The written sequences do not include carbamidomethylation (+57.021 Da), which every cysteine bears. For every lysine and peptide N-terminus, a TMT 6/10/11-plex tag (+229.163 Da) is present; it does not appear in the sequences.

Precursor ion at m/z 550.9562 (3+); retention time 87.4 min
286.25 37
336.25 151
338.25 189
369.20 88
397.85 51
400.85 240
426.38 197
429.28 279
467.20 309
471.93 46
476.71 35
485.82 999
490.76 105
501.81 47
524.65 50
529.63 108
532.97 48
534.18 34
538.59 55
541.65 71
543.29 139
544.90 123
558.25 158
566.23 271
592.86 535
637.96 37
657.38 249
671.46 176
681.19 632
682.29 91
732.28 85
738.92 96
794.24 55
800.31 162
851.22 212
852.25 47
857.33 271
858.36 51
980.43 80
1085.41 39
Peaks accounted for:
338.25 → y2+
467.20 → y3+
566.23 → y4+
681.19 → y5+
794.24 → y6+
397.85 → y6++
851.22 → y7+
426.38 → y7++
980.43 → y8+
490.76 → y8++
558.25 → b3+
671.46 → b4+
336.25 → b4++
800.31 → b5+
400.85 → b5++
857.33 → b6+
485.82 → b7++
1085.41 → b8+
543.29 → b8++
592.86 → b9++
657.38 → b10++
738.92 → b11++
476.71 → b7-H2O++
429.28 → b2+ or b6++
544.90 → parent-H2O+++
682.29 → y5+ iso1
852.25 → y7+ iso1
858.36 → b6+ iso1
Rank 1: AQELEGLDVEYR (secure, 99%)
Modified residues: only the fixed ones
Elemental formula: C69[13C]4H116N17[15N]O25
Monoisotopic mass: 1649.8464 Da
Mass error: +0.3 ppm
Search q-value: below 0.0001
Measured neutral mass: 1649.847 Da
Order not fixed by the main ion series: A1-E3

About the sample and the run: Source organism: Mus musculus. Enzyme used for proteolysis: trypsin. The fragments were produced by CID. Fragment m/z values are accurate only to about 0.5.